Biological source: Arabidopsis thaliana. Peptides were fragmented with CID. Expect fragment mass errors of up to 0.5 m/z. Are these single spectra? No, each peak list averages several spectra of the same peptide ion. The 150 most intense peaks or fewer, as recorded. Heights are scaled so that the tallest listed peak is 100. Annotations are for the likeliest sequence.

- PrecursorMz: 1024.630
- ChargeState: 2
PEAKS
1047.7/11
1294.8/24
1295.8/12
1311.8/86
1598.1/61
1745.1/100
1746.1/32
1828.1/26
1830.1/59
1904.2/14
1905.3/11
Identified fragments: y9 at 1311.8; b9 at 1598.1; y7-H2O at 1047.7; b6-H2O or y9-NH3 at 1294.8
Candidates, best first:
* [+304.2054]-K[+304.2054]FVESLGVEK[+304.2054] (uncertain, 60%)
* something else (uncertain, 40%)